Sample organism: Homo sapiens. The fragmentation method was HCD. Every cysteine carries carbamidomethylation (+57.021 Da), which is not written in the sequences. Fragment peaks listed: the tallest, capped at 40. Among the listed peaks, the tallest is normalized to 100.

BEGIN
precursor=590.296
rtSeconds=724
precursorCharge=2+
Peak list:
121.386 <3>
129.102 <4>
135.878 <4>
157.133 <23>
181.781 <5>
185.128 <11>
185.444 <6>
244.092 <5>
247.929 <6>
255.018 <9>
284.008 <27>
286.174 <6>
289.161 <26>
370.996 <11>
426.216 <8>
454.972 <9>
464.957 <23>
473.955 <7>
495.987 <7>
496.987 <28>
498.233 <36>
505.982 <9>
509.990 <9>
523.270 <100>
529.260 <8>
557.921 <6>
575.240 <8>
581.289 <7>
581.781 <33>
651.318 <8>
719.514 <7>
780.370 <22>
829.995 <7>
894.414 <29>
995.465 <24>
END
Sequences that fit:
- ALTNEQPHGGR (prob. 99%)
Monoisotopic mass: 1178.5792 Da
Matched intensity: 62%
Bond coverage: 7 of 10
Source protein: UNC5C-like protein (UNC5CL, Q8IV45)
Organism: Homo sapiens
Marked peaks:
a2 157.13
b2 185.13
int. NE 244.09
b3 286.17
y3 289.16
y4 426.22
y9²⁺ 498.23
y5 523.27
b5 529.26
parent-H2O²⁺ 581.29
parent-NH3²⁺ 581.78
y7 780.37
y8 894.41
y9 995.47